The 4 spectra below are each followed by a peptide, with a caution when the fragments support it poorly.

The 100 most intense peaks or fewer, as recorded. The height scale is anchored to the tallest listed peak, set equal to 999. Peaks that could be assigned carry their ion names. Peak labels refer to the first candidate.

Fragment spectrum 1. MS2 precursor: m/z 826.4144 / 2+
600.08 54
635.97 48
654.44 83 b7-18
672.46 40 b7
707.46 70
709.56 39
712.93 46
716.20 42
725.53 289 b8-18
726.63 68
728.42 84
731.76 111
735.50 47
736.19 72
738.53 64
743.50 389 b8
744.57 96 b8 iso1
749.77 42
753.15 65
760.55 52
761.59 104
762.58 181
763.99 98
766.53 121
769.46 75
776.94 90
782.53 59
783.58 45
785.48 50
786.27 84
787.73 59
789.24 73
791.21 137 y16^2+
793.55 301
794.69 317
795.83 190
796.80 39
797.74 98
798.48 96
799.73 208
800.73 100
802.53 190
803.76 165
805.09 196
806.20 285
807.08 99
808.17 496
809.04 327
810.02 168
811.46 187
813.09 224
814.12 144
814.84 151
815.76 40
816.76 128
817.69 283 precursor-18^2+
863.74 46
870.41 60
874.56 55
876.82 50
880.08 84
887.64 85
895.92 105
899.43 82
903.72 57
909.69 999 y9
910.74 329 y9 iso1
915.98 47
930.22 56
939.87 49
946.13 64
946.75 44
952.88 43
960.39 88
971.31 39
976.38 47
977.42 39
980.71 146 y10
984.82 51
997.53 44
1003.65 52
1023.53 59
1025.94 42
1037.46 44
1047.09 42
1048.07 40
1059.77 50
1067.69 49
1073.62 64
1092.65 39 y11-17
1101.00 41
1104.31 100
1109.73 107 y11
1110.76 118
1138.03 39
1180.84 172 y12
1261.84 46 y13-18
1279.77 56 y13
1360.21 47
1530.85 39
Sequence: AEATVAEAPPAEPAAEK (confidence 40%)

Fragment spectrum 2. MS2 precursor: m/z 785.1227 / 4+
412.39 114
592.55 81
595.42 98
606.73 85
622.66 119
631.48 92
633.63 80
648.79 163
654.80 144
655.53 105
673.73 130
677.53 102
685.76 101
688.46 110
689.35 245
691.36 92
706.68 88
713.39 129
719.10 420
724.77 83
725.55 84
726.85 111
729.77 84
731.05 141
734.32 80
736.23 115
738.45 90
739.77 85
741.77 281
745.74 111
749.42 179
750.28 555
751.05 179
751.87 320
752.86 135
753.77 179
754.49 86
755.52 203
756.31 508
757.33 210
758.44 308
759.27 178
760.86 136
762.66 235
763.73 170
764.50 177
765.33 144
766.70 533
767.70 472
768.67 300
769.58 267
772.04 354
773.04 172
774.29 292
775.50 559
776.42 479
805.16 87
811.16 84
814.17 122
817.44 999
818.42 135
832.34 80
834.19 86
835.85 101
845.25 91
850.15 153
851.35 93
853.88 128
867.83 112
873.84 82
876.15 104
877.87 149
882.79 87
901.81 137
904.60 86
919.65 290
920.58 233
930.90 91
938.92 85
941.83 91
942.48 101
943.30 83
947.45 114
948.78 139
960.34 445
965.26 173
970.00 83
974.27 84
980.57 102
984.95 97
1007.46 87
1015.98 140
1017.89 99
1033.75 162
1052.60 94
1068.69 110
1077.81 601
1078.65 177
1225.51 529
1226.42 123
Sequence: no peptide assigned

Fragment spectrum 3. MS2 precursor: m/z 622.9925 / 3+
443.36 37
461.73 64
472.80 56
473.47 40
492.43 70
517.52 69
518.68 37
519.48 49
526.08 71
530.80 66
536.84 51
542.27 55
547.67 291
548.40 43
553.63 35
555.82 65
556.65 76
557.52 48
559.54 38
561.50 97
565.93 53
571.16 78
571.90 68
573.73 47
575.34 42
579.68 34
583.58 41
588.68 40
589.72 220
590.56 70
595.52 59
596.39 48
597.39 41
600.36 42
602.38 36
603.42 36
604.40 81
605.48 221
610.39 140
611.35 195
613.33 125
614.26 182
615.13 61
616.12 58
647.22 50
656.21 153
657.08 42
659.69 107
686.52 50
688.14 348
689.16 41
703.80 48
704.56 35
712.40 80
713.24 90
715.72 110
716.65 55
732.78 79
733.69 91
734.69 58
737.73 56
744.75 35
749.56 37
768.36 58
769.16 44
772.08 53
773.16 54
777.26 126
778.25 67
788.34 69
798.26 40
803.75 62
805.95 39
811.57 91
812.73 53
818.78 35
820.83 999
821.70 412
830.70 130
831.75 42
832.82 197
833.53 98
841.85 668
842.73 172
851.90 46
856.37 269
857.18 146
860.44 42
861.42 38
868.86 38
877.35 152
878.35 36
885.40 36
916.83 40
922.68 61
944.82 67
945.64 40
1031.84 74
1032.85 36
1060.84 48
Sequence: unknown

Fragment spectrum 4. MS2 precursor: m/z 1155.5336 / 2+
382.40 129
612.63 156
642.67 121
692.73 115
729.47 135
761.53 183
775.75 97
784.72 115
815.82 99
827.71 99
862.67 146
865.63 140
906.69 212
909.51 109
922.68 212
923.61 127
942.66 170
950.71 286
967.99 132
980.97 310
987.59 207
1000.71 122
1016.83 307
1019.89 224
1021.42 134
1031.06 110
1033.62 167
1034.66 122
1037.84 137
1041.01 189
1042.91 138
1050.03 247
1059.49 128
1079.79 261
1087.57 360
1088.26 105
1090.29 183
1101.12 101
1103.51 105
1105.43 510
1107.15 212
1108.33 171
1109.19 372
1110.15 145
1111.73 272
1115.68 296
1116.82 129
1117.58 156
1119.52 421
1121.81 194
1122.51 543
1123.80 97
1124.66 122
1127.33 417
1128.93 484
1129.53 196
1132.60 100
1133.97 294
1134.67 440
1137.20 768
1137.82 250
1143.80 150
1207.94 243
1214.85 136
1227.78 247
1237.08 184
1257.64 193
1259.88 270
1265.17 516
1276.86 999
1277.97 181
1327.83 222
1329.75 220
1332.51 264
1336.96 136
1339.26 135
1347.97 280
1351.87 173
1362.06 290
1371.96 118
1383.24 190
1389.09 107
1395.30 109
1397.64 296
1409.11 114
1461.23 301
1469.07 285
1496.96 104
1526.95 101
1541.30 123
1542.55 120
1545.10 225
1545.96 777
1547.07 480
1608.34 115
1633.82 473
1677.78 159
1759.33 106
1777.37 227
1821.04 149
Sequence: unknown

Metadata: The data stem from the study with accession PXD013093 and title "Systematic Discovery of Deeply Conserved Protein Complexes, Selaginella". The sample analysed here came from Selaginella moellendorffii. Peptides were generated by digestion with trypsin. For these measurements the instrument was Orbitrap Fusion Lumos. MS2 resolution: low (0.5 m/z tolerance).